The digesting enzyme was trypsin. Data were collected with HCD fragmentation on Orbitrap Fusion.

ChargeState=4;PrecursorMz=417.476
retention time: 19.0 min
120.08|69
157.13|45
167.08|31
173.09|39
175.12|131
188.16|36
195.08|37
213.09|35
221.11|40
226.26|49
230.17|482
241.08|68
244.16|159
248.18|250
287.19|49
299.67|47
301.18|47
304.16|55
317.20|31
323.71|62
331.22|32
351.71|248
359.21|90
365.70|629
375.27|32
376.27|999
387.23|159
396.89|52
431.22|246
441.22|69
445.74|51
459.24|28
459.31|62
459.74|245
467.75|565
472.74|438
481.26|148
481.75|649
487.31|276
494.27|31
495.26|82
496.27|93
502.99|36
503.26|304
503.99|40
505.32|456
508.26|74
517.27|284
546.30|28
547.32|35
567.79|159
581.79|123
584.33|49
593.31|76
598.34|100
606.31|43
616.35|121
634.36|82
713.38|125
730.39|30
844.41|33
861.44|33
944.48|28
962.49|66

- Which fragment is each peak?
  y1 = 376.27, y2 = 505.32, y3 = 634.36, b1 = 331.22, b3++ = 301.18, b4++ = 365.70, b5 = 861.44, b5++ = 431.22, b6 = 962.49, b6++ = 481.75, b7++ = 517.27, b8++ = 581.79, y2-H2O = 487.31, y2-H2O++ = 244.16, y3-H2O = 616.35, b3-NH3 = 584.33, b4-NH3 = 713.38, b6-H2O = 944.48, b6-H2O++ = 472.74, b7-H2O++ = 508.26, TA internal = 173.09, whole tag = 230.17

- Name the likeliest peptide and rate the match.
  * (tmt)-TRNEMTAEEK(tmt) | confident, 99%

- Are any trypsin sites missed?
  Number missed: 1, directly after R2.

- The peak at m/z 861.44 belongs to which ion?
  m/z 861.44 represents b5, namely the first 5 residues (TRNEM), charge 1+.

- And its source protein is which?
  FACT complex subunit SPT16 (SUPT16H, Q9Y5B9), residues 464 to 473.

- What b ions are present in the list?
  b1, b3, b4, b5, b6, b7 and b8.